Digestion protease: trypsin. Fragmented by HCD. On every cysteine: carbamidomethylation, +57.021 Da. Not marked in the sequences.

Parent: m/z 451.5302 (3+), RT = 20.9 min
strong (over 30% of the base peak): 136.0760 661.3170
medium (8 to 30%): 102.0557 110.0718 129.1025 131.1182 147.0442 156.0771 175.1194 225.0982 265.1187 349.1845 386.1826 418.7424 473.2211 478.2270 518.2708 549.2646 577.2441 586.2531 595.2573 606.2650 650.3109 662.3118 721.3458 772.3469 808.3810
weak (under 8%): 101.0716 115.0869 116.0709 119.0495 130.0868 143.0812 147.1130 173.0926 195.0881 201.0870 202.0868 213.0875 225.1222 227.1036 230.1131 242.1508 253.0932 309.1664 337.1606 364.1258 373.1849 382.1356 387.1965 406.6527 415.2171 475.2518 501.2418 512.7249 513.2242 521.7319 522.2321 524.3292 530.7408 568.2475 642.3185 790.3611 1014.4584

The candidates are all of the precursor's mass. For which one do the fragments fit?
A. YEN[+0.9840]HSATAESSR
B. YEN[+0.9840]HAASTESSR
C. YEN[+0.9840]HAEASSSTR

The answer is A.

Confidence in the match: very strong, 99%
Assigned peaks: 102.0557 imm(E), 110.0718 imm(H), 136.0760 imm(Y), 173.0926 int AT, 175.1194 y(1), 201.0870 int AE, 225.0982 int HS, 253.0932 int N[+0.9840]H, 265.1187 a(2), 349.1845 y(3), 364.1258 int EN[+0.9840]H-H2O, 382.1356 int EN[+0.9840]H, 473.2211 y(9) 2+, 478.2270 y(4), 521.7319 y(10)-H2O 2+, 530.7408 y(10) 2+, 549.2646 y(5), 586.2531 y(11)-H2O 2+, 595.2573 y(11) 2+, 650.3109 y(6), 721.3458 y(7), 790.3611 y(8)-H2O, 808.3810 y(8)